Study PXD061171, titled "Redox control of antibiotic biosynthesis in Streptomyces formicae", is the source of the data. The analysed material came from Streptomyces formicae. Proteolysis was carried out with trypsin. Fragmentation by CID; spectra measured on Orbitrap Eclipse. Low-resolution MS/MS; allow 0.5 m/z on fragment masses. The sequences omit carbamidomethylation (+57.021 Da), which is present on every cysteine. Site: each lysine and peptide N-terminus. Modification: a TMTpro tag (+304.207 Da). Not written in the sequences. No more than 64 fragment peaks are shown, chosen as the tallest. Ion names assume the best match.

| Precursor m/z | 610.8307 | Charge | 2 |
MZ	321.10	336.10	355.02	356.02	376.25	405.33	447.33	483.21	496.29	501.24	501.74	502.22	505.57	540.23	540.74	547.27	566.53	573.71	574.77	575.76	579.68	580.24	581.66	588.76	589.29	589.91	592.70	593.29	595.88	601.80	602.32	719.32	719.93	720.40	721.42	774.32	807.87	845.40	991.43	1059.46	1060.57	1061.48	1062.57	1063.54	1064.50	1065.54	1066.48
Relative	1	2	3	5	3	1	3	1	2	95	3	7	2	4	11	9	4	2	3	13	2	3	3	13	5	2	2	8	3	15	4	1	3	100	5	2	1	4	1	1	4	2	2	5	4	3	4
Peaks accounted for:
501.24  y5
845.40  y9
376.25  b1 +A
447.33  b2 +A
720.40  b5 +SAD
601.80  precursor-18(2+)
721.42  b5+i
Best match: AASADPASAR
Match confidence: 85%
Also possible: nothing close
Modified residues: only the fixed ones
Formula: C44[13C]7H86N14[15N]2O18
Calculated mass: 1219.6482 Da
Precursor mass error: -1.1 ppm
Matched intensity: 59%
Bond coverage: 3 of 9
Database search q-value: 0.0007
Source protein: Acetoin utilization protein AcuC (KY5_4530, A0A291QD88)
Protein positions: 72-81
Residues whose order the peaks leave open: S3-D5, P6-R10